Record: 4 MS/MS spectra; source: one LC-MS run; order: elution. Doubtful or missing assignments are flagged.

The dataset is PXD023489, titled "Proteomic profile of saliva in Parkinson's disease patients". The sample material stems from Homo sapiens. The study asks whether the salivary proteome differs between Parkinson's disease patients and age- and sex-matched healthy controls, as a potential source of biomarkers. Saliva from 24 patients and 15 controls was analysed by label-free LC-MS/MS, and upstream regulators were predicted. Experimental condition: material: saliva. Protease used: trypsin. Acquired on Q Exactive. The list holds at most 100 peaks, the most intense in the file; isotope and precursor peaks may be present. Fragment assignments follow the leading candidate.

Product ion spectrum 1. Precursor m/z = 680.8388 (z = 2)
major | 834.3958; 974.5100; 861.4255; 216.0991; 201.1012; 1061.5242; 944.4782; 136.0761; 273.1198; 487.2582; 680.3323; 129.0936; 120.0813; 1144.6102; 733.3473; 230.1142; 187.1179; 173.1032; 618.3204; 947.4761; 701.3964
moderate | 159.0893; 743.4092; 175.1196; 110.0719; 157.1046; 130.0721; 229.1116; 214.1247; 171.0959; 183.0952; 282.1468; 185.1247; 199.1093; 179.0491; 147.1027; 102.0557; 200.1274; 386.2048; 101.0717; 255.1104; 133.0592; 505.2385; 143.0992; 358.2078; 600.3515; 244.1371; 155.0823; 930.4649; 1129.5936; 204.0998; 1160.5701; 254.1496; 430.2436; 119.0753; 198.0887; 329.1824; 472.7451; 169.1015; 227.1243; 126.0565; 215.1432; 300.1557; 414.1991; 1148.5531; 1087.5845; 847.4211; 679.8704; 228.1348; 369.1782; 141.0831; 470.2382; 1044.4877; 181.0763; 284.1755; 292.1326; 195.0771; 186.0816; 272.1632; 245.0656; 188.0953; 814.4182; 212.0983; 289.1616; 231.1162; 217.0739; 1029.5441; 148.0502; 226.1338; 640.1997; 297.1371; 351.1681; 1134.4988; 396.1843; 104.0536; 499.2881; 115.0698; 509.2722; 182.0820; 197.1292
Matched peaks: y1 +R = 175.12, y2 +N = 289.16, y4 +SE = 505.24, y5 +L = 618.32, y6 +D = 733.35, y7 +T = 834.40, y8 +I = 947.48, y9 +N = 1061.52, b3 +EAV = 300.16, b4 +N = 414.20, y9-NH3 = 1044.49, b3-H2O = 282.15, b4-H2O = 396.18, b5-H2O = 509.27, a1 = 102.06, a3 = 272.16, a4 = 386.20, internal NIT = 329.18
Candidates, best first:
* EAVNITDLSENR [almost certain]

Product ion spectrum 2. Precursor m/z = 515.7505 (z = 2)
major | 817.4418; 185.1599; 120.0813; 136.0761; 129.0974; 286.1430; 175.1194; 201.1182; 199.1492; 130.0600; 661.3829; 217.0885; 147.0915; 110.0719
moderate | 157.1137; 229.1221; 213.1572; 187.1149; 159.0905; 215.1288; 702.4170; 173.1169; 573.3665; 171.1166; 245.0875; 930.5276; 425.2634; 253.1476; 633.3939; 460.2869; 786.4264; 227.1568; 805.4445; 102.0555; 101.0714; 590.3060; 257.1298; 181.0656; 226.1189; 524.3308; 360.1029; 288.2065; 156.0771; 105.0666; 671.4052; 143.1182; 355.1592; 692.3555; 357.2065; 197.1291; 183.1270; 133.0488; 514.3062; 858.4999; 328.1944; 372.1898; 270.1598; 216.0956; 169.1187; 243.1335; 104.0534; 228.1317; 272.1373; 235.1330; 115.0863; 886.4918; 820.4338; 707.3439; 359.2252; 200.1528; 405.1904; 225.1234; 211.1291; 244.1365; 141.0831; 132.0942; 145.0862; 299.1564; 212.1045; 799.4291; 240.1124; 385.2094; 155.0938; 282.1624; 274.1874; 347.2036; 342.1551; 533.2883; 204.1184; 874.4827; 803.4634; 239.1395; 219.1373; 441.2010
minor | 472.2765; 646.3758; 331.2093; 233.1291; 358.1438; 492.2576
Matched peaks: y1 +R = 175.12, y2 +L = 288.21, y3 +H = 425.26, y4 +V = 524.33, y5 +F = 671.41, y6 +D = 786.43, b3 +DED = 360.10, y6-NH3^2 = 385.21, E immonium = 102.06, H immonium = 110.07, F immonium = 120.08
Candidates, best first:
* DEDFVHLR [highly likely]

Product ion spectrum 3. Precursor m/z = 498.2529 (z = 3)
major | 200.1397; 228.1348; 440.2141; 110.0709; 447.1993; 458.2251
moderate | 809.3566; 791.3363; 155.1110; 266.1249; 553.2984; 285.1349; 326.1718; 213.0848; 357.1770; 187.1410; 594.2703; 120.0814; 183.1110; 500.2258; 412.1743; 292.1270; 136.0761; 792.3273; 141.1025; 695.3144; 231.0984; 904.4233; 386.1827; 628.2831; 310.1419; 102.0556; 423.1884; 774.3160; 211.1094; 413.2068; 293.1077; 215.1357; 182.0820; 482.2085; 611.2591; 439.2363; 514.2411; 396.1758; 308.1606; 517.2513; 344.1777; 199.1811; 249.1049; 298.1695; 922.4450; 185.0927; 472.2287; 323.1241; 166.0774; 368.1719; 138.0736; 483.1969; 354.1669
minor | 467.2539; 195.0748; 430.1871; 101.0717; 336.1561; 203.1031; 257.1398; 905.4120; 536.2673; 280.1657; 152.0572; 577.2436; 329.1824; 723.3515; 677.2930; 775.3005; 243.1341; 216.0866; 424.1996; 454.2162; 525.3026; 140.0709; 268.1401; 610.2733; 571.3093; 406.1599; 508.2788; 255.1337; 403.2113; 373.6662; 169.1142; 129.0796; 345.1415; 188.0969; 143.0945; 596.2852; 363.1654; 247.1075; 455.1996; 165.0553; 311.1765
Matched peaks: y1 +Y = 182.08, y2 +Q = 310.14, y3 +H = 447.20, y4 +F = 594.27, y5 +T = 695.31, y6 +N = 809.36, y7 +I = 922.45, b2 +NI = 228.13, b3 +E = 357.18, b4 +T = 458.23, b5 +I = 571.31, y2-H2O = 292.13, y4-NH3 = 577.24, y6-NH3 = 792.33, y6-H2O^2 = 396.18, y7-H2O = 904.42, y7-NH3 = 905.41, b2-NH3 = 211.11, b4-H2O = 440.21, b5-H2O = 553.30, a2 = 200.14, a3 = 329.18, internal ET-CO = 203.10, internal ET = 231.10, internal IE = 243.13, internal FH-CO = 257.14, internal HQ = 266.12, internal FH = 285.13, internal NTF = 363.17, internal TFH-H2O = 368.17, internal TFH = 386.18, internal NTFH = 500.23, internal TFHQ = 514.24, Q immonium = 101.07, E immonium = 102.06, H immonium = 110.07, F immonium = 120.08, Y immonium = 136.08
Candidates, best first:
* NIETIINTFHQY [almost certain]

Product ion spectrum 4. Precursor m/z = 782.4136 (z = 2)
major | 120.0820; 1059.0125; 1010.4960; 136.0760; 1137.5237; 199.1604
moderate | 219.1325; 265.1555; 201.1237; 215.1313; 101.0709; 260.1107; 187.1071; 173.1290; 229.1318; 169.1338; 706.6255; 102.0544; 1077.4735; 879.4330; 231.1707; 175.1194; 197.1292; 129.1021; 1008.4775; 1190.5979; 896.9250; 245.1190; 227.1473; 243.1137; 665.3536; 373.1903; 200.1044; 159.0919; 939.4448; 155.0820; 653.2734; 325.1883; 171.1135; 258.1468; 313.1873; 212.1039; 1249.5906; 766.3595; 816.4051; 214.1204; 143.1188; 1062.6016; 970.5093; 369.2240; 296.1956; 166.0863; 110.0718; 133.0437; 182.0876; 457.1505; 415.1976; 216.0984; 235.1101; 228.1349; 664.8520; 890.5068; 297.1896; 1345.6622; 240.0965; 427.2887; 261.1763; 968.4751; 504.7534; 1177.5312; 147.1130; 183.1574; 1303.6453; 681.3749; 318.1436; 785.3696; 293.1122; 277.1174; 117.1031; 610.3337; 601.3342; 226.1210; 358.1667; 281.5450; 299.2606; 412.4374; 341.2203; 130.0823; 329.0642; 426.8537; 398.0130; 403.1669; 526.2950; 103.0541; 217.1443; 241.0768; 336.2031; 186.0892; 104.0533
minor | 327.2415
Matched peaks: y2 +VL = 231.17, y4 +PV = 427.29, b4 = 457.15, b6 +PV = 653.27, b7 +L = 766.36, b8 +L = 879.43, b9 +E = 1008.48, b10 +E = 1137.52, E immonium = 102.05
Candidates, best first:
* DPDEPVLLEEPVVL [more likely than not]